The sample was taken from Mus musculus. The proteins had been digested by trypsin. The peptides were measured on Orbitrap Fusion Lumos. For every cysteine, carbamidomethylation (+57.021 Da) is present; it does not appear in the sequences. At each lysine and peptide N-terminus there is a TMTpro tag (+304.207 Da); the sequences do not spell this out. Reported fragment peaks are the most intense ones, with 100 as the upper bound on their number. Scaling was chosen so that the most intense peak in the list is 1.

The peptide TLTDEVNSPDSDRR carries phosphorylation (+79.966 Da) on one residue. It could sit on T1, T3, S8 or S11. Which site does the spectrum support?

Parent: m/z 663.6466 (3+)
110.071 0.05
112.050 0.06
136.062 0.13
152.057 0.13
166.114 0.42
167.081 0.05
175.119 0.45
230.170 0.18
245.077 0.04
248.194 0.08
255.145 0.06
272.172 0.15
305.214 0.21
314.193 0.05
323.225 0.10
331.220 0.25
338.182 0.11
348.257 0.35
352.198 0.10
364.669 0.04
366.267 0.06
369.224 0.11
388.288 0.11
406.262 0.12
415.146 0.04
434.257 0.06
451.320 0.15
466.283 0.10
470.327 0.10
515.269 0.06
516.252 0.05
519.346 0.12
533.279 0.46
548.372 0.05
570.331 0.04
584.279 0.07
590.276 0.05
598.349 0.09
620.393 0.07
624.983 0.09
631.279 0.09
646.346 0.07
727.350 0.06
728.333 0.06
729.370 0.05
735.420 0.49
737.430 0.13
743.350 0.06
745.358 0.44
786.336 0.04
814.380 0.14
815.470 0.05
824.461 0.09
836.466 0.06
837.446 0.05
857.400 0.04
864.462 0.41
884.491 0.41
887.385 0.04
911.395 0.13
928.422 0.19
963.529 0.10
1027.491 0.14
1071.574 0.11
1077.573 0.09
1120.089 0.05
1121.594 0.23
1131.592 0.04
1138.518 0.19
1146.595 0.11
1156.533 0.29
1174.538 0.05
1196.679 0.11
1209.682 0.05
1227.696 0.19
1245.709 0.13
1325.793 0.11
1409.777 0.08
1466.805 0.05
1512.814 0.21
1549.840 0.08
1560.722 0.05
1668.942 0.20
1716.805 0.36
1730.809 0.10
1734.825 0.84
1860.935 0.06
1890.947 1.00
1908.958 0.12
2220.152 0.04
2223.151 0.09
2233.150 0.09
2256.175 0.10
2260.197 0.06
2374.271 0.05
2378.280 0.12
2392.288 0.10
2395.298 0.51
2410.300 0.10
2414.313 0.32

Modification at S8 explains y4 at 533.279 and y6 at 745.358; modification at S11 does not. Checked against b4 at 735.420, b5 at 864.462 and b6 at 963.529: S8 fits, no fit for T3. The evidence from b2 at 519.346, b4 at 735.420 and b5 at 864.462 fits S8 and not T1. It is on S8, making the peptide TLTDEVNS[+79.9663]PDSDRR.

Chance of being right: 0.99
Interpreted peaks: 166.114 (y2++) | 175.119 (y1) | 305.214 (tag ion) | 314.193 (y2-NH3) | 331.220 (y2) | 364.669 (y6-NH3++) | 406.262 (b1) | 415.146 (internal PDSD) | 515.269 (y4-H2O) | 516.252 (y4-NH3) | 519.346 (b2) | 533.279 (y4) | 620.393 (b3) | 631.279 (y5-NH3) | 727.350 (y6-H2O) | 728.333 (y6-NH3) | 735.420 (b4) | 743.350 (y13-H3PO4++) | 745.358 (y6) | 814.380 (y7-H3PO4) | 836.466 (a5) | 864.462 (b5) | 928.422 (y8-H3PO4) | 963.529 (b6) | 1027.491 (y9-H3PO4) | 1077.573 (b7) | 1146.595 (b8-H3PO4) | 1156.533 (y10-H3PO4) | 1560.722 (b12-H3PO4)